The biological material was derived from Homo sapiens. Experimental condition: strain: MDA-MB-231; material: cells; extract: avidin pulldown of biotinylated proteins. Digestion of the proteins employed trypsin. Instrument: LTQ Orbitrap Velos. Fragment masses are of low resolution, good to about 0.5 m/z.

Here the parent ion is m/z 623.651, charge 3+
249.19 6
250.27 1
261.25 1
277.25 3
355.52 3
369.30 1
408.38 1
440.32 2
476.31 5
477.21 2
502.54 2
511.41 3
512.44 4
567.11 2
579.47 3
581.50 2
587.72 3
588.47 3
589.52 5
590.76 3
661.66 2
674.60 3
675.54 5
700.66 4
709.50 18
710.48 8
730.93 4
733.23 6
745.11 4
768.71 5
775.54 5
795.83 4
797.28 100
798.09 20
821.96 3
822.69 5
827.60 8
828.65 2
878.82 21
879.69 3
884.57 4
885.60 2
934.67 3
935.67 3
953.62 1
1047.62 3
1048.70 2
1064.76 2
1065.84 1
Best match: IYGADD(cam)IELLPEAQHK (confidence 70%) / IYGAD(cam)DIELLPEAQHK (confidence 15%) / IYGADDIE(cam)LLPEAQHK (confidence 5%)
Protein: C-1-tetrahydrofolate synthase, cytoplasmic (MTHFD1, P11586) | Position in protein: 833-848 | Species: Homo sapiens | Precursor neutral mass: 1867.931 Da
Explained peaks, taking the likeliest candidate: 797.28 -> y14^2, 878.82 -> y15^2, 709.50 -> y6, 710.48 -> y6 13C, 733.23 -> y12^2, 675.54 -> y11^2, 822.69 -> y7, 768.71 -> y13^2, 589.52 -> y10^2, 934.67 -> b8, 1047.62 -> b9, 277.25 -> b2, 1064.76 -> y9, 1048.70 -> b9 13C, 1065.84 -> y9 13C